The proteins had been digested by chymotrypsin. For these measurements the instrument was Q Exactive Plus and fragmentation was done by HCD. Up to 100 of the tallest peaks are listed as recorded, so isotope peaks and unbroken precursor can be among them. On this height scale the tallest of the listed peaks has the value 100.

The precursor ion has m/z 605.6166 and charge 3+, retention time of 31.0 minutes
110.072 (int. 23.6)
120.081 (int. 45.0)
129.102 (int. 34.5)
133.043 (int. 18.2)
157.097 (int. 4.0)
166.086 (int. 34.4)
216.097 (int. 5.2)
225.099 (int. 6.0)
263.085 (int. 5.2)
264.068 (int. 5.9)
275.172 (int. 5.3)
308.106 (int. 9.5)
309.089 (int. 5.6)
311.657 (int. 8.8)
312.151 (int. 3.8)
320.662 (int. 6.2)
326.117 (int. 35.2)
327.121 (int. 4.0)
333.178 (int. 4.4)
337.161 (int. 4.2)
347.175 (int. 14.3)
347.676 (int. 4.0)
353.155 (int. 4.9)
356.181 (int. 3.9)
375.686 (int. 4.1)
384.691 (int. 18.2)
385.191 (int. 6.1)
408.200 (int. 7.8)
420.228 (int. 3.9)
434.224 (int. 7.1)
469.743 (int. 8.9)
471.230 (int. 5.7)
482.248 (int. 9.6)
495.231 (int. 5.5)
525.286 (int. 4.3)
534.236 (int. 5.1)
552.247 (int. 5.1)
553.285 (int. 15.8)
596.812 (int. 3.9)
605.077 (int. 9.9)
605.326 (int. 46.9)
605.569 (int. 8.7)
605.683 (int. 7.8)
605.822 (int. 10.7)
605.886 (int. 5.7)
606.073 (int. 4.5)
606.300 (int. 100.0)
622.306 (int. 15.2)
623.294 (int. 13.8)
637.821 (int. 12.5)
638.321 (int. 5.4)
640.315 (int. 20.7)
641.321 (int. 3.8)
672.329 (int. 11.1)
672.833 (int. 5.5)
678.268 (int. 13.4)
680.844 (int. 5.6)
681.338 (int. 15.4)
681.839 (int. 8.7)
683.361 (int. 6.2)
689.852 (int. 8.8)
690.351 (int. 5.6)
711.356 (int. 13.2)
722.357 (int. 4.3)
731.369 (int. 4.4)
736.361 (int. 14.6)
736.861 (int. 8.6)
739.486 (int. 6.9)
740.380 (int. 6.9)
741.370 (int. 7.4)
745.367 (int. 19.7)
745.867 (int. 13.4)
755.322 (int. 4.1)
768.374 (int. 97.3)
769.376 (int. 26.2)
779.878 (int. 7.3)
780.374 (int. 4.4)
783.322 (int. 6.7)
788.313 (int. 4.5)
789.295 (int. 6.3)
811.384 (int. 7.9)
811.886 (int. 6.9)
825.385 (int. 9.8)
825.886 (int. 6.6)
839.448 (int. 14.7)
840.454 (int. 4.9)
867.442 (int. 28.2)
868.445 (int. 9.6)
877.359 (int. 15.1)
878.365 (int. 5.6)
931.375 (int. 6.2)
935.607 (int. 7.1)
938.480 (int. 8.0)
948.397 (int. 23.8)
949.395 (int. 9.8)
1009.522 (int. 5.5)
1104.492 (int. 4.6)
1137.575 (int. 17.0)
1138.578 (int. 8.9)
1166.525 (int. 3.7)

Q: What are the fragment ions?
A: 768.37 (b9+), 120.08 (imm(F)), 326.12 (y2+), 129.10 (internal-GV-CO), 166.09 (y1+), 867.44 (b10+), 769.38 (b9+ M+1), 948.40 (y8+), 110.07 (imm(H)), 640.32 (b7+), 745.37 (b16++), 133.04 (imm(C(cam))), 384.69 (b9++), 1137.58 (b13+), 553.29 (b6+), 681.34 (b15++), 622.31 (b7-H2O+), 877.36 (y7+), 839.45 (a10+), 736.36 (b16-H2O++), 347.18 (b8-H2O++), 623.29 (b7-NH3+), 678.27 (y5+), 745.87 (b16++ M+1), 711.36 (b8+), 637.82 (b14++), 672.33 (b15-H2O++), 825.39 (b17++), 949.40 (y8+ M+1), 482.25 (b5+), 868.45 (b10+ M+1), 308.11 (y2-H2O+), 1138.58 (b13+ M+1), 469.74 (b11++), 311.66 (b7-H2O++), 681.84 (b15++ M+1), 736.86 (b16-H2O++ M+1), 938.48 (b11+), 408.20 (b4-NH3+), 434.22 (b10++), 740.38 (a9+), 825.89 (b17++ M+1), 789.30 (y6-NH3+), 320.66 (b7++), 931.38 (y8-NH3+), 683.36 (a8+), 385.19 (b9++ M+1), 225.10 (internal-HS), 878.37 (y7+ M+1), 1009.52 (b12+), 672.83 (b15-H2O++ M+1), 638.32 (b14++ M+1), 216.10 (internal-SQ), 353.16 (internal-QHS), 840.45 (a10+ M+1), 1104.49 (y10+), 788.31 (y6-H2O+), 525.29 (a6+), 337.16 (internal-AQH), 375.69 (b9-H2O++), 327.12 (y2+ M+1), 347.68 (b8-H2O++ M+1), 157.10 (internal-GV), 356.18 (b8++), 312.15 (b7-NH3++), 641.32 (b7+ M+1)

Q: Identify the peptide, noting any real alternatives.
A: RGPNGASAGVAAQHSQC[+57.0215]F
Match probability: 99%

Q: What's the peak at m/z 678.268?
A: Peak m/z 678.268 -> y5+: the last 5 residues (HSQCF), charge 1+.